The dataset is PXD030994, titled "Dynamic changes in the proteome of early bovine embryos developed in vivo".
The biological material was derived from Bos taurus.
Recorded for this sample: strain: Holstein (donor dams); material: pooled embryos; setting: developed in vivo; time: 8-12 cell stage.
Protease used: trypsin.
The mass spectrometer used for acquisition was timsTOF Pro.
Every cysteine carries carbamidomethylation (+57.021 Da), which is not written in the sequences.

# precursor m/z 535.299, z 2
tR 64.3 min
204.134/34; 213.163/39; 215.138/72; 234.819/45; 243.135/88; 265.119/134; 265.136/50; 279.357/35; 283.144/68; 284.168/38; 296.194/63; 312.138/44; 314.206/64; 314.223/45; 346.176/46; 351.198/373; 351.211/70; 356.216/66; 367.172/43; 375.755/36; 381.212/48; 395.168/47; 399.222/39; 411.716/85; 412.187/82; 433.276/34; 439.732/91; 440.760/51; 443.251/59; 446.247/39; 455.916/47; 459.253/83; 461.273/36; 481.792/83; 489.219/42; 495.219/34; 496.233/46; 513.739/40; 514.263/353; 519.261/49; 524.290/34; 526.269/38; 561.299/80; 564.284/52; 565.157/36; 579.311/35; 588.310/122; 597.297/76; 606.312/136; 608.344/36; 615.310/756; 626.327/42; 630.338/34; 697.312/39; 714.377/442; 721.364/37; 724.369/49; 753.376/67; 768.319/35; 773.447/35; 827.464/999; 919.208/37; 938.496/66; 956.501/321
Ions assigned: [(204.134, "y(2) +GK"), (351.198, "y(3) +F"), (514.263, "y(4) +Y"), (615.310, "y(5) +T"), (714.377, "y(6) +V"), (827.464, "y(7) +L"), (956.501, "y(8) +E"), (243.135, "b(2) +IE"), (356.216, "b(3) +L"), (597.297, "y(5)-18"), (938.496, "y(8)-18"), (215.138, "a(2)"), (265.119, "int(TY)"), (296.194, "int(LVT-18)"), (314.206, "int(LVT)"), (412.187, "int(TYF)")]
Ranked matches:
1. IELVTYFGK - firm
Calculated mass: 1068.5855 Da
Share of listed intensity explained: 62%
Cleavages seen: 7 of 8
Protein match: 2',3'-cyclic-nucleotide 3'-phosphodiesterase (CNP, P06623)
Species: Bos taurus
Precursor neutral mass: 1068.583 Da
Residues the ladder does not order: G8-K9